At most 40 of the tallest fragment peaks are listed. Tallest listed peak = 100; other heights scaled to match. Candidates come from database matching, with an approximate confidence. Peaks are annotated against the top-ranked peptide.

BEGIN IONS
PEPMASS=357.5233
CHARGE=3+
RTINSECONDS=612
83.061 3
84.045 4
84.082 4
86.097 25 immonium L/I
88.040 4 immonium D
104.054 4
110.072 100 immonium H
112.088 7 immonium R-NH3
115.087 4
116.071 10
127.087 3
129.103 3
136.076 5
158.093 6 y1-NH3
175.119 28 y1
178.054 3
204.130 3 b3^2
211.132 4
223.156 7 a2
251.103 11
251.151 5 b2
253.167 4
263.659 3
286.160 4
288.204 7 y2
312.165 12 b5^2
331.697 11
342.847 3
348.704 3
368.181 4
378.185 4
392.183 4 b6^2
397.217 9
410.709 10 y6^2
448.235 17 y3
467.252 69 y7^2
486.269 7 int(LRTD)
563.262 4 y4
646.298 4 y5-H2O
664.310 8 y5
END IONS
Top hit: HLRTDC[Carbamidomethyl]IR
Confidence: near certain, 99%
Other candidates: none found
Mods: carbamidomethylation on C6
Elemental formula: C43H75N17O13S
Cleavages seen: 7 of 7
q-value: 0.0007
Protein: Amine oxidase, flavin-containing (NITINOP_0921, A0A0S4KRQ6)
Position in protein: 353-360
Precursor neutral mass: 1069.548 Da
Order taken from the database: none

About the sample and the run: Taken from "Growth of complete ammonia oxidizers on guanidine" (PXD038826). The sample comes from Candidatus Nitrospira inopinata. Proteomics of the comammox bacterium Nitrospira inopinata grown on guanidine or ammonium as sole substrate. The design compares protein expression between the two substrate treatments, with replicate cultures. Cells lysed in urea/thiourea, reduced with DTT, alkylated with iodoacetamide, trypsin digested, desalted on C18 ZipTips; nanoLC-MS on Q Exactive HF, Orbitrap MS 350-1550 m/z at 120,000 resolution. enzyme=trypsin. For these measurements the instrument was Q Exactive HF and fragmentation was done by HCD.